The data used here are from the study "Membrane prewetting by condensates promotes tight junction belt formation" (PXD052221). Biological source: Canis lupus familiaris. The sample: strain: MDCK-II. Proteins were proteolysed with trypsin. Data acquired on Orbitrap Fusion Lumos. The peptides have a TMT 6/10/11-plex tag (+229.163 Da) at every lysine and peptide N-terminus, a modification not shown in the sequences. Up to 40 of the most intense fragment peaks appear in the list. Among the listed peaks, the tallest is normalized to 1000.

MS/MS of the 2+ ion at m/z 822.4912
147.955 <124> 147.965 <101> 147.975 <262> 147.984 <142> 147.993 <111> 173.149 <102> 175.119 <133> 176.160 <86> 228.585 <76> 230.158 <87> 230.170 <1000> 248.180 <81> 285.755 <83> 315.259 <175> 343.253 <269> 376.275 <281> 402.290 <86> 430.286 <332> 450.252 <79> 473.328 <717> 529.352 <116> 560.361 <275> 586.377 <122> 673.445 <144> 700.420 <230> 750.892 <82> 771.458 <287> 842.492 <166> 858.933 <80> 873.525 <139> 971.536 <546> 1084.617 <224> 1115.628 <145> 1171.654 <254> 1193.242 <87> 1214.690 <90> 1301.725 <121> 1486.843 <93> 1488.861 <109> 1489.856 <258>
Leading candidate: LSVGNAAELSPK
Match probability: 99%
Calculated mass: 1642.9660 Da
Precursor mass error: +1.1 ppm
Matched intensity: 72%
Peak assignments: tag ion at 230.170; a1 at 315.259; b1 at 343.253; y1 at 376.275; a2 at 402.290; b2 at 430.286; y2 at 473.328; b3 at 529.352; y3 at 560.361; b4 at 586.377; y4 at 673.445; b5 at 700.420; b6 at 771.458; b7 at 842.492; y6 at 873.525; b8 at 971.536; b9 at 1084.617; y9 at 1115.628; b10 at 1171.654; y10 at 1214.690; y11 at 1301.725